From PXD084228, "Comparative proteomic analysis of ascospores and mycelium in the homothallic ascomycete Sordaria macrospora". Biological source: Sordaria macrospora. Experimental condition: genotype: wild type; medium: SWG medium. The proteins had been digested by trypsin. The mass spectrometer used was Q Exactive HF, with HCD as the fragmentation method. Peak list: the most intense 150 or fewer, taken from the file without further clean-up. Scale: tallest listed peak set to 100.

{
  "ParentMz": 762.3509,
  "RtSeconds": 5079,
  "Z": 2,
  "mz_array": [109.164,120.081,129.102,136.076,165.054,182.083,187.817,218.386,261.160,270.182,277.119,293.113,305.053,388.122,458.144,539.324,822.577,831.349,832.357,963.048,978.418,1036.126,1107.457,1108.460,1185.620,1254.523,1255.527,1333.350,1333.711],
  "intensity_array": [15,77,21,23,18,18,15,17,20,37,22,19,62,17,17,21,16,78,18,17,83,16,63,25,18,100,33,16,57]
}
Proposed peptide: GVIFEFPQTTAEY and a sodium ion in place of a proton (+21.982 Da), position not fixed by the fragments
Est. probability: 40%
Next best: another sequence or form (60%)
Measured neutral mass: 1522.687 Da
Peak annotations:
y10	1254.523
y8	978.418
y7	831.349
Imm-F	120.081
y9	1107.457
b3	270.182
y10 M+1	1255.527
y9 M+1	1108.460
Imm-Y	136.076
int. FE	277.119
a2	129.102
int. IF	261.160
y1	182.083
y7 M+1	832.357